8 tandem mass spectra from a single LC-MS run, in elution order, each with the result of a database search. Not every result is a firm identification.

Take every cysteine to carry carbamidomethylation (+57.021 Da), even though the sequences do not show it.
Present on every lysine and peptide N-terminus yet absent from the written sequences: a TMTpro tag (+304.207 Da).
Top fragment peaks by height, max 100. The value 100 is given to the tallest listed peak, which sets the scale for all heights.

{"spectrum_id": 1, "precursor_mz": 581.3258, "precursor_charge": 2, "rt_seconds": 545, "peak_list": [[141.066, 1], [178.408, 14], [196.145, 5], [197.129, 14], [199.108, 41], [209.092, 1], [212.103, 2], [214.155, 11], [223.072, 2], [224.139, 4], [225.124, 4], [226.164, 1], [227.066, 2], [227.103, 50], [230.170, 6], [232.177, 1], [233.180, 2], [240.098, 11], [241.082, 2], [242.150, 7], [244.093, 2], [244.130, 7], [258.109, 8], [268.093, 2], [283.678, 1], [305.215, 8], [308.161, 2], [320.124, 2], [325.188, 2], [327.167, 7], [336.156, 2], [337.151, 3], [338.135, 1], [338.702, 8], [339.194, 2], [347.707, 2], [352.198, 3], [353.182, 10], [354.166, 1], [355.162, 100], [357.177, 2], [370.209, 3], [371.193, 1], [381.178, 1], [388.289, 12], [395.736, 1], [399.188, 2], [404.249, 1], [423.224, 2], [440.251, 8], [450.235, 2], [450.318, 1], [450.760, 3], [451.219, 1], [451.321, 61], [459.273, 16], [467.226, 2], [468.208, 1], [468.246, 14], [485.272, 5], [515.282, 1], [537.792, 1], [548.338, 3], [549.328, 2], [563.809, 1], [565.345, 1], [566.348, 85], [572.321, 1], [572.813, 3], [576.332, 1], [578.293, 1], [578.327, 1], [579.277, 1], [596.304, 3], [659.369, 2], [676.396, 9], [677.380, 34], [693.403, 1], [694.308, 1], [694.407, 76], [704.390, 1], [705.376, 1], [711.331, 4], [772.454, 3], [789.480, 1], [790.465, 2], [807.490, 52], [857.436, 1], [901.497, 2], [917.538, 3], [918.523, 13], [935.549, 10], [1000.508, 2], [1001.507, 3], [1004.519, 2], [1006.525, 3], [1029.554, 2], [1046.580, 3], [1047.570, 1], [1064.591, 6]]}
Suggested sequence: unidentified
Neutral mass: 1160.637 Da

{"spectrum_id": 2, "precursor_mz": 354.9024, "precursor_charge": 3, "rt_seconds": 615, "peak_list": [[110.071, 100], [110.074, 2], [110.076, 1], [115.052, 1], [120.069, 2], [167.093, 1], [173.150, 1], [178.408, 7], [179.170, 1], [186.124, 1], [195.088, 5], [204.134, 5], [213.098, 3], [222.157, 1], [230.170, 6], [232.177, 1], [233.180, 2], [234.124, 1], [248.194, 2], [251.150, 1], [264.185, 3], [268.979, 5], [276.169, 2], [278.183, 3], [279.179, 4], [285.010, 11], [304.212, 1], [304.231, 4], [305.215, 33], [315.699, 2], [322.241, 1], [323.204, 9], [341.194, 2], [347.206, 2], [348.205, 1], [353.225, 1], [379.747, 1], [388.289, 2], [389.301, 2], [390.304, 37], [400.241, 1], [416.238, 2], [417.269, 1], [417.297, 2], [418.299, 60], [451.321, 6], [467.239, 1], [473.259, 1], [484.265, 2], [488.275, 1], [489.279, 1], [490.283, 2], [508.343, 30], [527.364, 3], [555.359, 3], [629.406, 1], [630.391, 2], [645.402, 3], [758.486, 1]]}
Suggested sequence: no reliable match
Neutral mass: 1061.685 Da

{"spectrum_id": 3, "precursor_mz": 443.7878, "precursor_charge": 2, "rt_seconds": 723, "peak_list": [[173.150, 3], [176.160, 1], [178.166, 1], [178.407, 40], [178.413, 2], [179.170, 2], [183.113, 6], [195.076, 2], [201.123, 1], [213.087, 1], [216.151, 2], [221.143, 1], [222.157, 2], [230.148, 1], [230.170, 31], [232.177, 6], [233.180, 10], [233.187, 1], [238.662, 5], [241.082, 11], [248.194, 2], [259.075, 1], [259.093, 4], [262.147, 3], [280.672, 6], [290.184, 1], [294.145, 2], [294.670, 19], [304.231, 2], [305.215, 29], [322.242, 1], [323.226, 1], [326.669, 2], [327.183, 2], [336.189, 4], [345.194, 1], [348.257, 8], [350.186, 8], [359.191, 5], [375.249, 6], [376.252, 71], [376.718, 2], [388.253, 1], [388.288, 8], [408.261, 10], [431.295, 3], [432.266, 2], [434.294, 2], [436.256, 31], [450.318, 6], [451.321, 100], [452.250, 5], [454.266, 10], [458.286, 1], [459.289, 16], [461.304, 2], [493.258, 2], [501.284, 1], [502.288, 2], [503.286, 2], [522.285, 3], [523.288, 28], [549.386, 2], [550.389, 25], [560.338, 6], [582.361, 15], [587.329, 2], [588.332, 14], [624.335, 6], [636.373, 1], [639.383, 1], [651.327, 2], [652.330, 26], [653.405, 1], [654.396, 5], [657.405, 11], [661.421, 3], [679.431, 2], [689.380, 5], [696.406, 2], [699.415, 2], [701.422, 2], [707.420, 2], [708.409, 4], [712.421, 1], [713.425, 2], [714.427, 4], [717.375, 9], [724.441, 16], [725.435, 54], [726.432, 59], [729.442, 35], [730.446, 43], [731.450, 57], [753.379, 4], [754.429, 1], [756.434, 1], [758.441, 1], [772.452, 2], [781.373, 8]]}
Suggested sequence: not identified
Neutral mass: 885.561 Da

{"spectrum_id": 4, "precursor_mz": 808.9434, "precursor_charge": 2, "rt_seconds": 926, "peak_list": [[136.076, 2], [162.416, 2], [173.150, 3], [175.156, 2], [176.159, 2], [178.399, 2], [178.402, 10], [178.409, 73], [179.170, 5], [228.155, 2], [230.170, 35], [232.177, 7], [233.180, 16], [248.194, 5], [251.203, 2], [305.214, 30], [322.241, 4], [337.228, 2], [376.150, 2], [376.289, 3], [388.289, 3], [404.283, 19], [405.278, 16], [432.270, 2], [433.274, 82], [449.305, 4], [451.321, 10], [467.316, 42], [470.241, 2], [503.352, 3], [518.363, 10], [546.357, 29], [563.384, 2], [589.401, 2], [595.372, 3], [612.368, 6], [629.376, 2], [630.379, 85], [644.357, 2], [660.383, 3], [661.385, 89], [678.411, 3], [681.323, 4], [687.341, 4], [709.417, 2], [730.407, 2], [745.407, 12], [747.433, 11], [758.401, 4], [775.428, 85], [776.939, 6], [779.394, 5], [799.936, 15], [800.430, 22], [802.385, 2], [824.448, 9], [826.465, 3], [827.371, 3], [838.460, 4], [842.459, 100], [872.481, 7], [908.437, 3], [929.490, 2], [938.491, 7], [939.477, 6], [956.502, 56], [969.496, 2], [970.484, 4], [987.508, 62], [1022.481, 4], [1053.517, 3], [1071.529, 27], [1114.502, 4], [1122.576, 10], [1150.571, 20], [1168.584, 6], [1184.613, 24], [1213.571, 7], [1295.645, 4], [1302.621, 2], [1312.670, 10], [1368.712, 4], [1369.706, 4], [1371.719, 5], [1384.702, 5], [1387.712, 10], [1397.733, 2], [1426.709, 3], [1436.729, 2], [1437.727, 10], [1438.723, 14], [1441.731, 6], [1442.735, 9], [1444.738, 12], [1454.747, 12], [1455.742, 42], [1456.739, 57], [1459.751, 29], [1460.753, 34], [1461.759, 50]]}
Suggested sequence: none found
Neutral mass: 1615.872 Da

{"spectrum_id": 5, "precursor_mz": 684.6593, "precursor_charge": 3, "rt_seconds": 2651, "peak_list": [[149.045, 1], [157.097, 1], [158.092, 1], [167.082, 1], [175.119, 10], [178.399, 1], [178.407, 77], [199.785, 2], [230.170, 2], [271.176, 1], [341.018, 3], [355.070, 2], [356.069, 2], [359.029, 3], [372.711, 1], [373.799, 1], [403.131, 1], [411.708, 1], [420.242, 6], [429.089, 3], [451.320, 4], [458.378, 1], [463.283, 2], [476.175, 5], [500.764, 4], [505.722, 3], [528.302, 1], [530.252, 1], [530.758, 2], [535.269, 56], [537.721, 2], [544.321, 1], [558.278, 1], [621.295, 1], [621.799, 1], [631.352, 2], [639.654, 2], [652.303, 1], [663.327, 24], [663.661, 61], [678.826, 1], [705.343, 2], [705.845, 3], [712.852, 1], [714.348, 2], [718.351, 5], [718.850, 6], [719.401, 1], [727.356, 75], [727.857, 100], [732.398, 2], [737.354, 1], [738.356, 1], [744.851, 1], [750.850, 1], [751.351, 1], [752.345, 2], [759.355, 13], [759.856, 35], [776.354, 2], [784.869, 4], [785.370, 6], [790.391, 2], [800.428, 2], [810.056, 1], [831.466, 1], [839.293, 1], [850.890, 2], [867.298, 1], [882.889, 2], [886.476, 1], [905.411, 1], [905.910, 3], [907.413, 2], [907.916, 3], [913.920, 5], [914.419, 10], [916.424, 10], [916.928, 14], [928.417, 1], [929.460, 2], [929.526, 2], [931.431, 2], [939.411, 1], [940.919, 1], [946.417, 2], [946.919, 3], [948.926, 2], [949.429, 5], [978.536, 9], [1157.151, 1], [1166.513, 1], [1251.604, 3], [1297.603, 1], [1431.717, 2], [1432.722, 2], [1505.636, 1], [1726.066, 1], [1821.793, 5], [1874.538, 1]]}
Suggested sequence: none found
Neutral mass: 2050.956 Da

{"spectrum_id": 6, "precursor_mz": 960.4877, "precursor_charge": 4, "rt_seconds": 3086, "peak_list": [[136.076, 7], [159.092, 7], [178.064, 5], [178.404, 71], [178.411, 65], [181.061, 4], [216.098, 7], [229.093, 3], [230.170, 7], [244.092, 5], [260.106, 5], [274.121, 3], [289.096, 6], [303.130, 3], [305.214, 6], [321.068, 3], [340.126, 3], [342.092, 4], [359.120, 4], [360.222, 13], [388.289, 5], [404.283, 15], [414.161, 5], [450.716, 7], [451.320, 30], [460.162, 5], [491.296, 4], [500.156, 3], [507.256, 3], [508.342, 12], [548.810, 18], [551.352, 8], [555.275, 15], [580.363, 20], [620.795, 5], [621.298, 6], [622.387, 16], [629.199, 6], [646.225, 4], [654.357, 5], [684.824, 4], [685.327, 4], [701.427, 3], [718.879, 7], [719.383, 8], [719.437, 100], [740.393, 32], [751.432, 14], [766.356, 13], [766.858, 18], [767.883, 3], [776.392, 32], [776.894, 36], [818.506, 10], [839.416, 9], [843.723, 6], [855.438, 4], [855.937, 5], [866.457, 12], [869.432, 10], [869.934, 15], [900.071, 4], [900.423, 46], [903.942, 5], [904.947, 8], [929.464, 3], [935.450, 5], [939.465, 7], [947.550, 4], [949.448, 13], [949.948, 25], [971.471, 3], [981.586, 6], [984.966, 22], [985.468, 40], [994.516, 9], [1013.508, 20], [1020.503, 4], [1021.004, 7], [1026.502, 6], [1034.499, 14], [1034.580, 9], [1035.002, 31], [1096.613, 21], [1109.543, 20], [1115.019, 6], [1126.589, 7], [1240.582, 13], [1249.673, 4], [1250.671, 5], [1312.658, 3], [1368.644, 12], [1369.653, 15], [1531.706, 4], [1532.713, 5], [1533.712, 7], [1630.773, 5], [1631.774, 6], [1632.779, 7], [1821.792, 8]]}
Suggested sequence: unassigned
Neutral mass: 3837.922 Da

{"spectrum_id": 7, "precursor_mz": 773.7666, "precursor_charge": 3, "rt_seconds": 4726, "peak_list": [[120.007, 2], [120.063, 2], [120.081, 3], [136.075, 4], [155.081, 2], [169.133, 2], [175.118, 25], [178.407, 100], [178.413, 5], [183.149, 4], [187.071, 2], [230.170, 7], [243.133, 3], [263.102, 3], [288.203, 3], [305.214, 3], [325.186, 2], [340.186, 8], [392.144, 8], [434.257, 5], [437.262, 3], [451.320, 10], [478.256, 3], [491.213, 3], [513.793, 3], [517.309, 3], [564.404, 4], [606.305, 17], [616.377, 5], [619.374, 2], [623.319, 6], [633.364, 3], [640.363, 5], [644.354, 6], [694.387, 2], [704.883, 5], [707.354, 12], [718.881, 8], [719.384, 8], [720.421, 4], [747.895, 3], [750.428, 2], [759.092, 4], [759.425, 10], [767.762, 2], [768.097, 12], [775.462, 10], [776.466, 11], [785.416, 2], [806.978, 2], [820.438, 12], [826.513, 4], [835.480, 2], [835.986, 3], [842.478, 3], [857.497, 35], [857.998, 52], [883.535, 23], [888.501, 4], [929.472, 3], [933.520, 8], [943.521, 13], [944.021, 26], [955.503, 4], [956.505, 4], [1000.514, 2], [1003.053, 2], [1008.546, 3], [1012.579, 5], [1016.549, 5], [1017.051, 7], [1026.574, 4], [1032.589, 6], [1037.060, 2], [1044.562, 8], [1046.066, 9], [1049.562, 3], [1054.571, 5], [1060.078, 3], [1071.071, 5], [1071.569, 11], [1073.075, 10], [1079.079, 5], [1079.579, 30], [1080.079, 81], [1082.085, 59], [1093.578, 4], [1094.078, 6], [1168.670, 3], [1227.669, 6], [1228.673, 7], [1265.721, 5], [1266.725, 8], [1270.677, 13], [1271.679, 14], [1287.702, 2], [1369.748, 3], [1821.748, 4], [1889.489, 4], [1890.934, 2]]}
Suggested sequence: none found
Neutral mass: 2318.278 Da

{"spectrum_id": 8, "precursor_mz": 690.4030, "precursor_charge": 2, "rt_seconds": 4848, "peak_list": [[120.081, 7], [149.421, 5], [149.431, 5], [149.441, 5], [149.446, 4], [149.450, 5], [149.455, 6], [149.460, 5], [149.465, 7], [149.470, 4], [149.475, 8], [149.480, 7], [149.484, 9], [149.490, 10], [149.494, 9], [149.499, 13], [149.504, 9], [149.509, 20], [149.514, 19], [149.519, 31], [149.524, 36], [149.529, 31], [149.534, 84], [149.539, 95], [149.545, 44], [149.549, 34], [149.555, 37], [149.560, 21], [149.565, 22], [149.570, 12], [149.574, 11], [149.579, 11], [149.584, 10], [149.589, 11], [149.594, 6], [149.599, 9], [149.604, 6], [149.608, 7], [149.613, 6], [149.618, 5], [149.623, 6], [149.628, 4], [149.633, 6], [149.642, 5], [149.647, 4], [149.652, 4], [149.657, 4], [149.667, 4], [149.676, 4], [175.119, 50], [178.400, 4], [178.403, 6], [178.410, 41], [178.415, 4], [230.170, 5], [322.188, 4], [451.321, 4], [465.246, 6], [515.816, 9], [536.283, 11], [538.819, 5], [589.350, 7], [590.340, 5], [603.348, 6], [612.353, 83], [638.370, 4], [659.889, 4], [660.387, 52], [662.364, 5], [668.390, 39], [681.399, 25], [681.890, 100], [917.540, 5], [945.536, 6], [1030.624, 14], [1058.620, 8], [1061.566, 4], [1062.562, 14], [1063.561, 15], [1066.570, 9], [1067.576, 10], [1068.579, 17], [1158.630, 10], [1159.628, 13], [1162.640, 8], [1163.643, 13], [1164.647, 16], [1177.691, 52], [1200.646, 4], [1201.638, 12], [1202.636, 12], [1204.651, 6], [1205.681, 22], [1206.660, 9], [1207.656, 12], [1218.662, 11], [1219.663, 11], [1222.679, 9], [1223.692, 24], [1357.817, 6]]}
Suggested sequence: no peptide assigned
Neutral mass: 1378.791 Da

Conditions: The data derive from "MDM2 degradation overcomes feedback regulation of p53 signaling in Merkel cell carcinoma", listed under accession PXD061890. The biological material was derived from Homo sapiens. The peptides result from digestion with trypsin. For these measurements the instrument was Orbitrap Fusion Lumos and fragmentation was done by HCD.